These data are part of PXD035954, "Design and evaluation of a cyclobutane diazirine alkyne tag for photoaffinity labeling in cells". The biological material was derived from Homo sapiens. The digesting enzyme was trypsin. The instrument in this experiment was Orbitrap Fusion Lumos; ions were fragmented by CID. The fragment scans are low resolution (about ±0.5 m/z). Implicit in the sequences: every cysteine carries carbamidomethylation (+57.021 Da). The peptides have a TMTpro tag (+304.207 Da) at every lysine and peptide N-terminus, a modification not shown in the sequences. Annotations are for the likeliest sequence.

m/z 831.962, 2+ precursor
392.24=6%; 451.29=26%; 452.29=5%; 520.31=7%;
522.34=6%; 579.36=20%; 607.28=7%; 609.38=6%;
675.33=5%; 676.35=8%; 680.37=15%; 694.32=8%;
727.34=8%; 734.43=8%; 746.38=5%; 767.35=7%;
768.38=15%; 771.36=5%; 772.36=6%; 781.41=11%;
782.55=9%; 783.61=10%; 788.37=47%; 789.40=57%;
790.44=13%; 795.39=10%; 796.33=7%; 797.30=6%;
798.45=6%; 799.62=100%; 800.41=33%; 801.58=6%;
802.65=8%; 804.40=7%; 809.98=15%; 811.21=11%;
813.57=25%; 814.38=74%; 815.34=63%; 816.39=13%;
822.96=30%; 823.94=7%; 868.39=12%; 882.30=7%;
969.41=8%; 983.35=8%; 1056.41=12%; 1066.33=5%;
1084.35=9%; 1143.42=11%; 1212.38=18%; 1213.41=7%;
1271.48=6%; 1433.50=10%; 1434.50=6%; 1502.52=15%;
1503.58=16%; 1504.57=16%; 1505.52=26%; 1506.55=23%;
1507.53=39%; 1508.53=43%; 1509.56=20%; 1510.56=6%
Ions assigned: 451.29 is y1 +K, 522.34 is y2 +A, 579.36 is y3 +G, 680.37 is y4 +T, 781.41 is y5 +T, 868.39 is y6 +S, 969.41 is y7 +T, 392.24 is b1 +S, 520.31 is b2 +Q, 607.28 is b3 +S, 694.32 is b4 +S, 795.39 is b5 +T, 882.30 is b6 +S, 983.35 is b7 +T, 1084.35 is b8 +T, 676.35 is b4-H2O, 767.35 is a5, 1056.41 is y8 or a8, 822.96 is parent-H2O^2, 452.29 is y1+i
Top candidate: SQSSTSTTGAK
Confidence: 99%
Intensity explained: 21%
Source protein: DNA topoisomerase 2-alpha (TOP2A, P11388)
Organism: Homo sapiens
Order taken from the database: none